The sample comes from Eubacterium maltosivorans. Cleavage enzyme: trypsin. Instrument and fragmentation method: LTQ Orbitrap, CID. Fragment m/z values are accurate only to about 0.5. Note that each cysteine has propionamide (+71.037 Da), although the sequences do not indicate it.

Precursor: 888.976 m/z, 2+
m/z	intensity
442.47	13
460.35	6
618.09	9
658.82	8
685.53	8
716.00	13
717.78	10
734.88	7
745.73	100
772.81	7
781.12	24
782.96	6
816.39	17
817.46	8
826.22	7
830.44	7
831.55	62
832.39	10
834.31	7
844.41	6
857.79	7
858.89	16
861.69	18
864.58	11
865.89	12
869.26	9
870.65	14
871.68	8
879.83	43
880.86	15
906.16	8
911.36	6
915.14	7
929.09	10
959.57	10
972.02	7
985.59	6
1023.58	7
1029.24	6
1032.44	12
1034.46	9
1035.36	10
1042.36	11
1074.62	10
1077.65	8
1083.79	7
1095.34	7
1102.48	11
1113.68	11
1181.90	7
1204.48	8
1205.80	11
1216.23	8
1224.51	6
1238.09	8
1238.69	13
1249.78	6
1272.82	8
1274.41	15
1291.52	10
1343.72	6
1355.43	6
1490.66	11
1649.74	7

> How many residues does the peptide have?
Number of residues: 17.

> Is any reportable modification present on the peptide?
No, none to report.

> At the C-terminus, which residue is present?
K = lysine.

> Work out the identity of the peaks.
460.35 is y4, 830.44 is y7, 1034.46 is y9, 1291.52 is y12, 745.73 is y14²⁺, 781.12 is y15²⁺, 831.55 is y16²⁺, 716.00 is b14²⁺, 959.57 is y8-H2O, 879.83 is prec-H2O²⁺

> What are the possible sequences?
DTAPTSGLGFIKELEAK, 0.99

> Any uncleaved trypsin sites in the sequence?
1, namely after K12.

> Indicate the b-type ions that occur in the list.
b14.

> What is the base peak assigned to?
The peak at m/z 745.73 is the ion y14²⁺, which here means the last 14 residues (PTSGLGFIKELEAK), charge 2+.